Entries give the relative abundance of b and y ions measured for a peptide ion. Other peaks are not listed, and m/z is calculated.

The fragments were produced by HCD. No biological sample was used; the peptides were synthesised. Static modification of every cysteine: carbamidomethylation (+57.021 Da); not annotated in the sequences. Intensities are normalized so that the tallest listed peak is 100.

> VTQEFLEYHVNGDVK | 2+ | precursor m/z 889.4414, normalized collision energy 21
246.181	100 <y2>,
458.225	40 <b4>,
532.273	40 <y5>,
768.400	60 <y7>,
789.383	60 <y13(2+)>,
839.907	40 <y14(2+)>,
847.420	20 <b7>,
931.463	60 <y8>,
1060.506	60 <y9>,
1173.590	40 <y10>,
1320.658	40 <y11>,
1532.702	60 <b13>

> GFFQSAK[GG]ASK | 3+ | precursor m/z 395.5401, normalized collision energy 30
147.113	18 <y1>,
205.097	23 <b2>,
234.145	26 <y2>,
274.164	2 <y4(2+)>,
305.182	37 <y3>,
309.682	2 <y5(2+)>,
352.166	3 <b3>,
353.198	3 <y6(2+)>,
417.227	1 <y7(2+)>,
490.762	4 <y8(2+)>,
547.320	29 <y4>,
618.357	19 <y5>,
705.389	100 <y6>,
833.448	9 <y7>

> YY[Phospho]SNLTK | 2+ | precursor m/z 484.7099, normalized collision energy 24
147.113	32 <y1>,
248.160	29 <y2>,
361.245	7 <y3>,
407.100	52 <b2>,
475.287	5 <y4>,
494.132	7 <b3>,
562.320	100 <y5>,
608.175	15 <b4>,
721.259	23 <b5>,
805.349	86 <y6>,
822.307	7 <b6>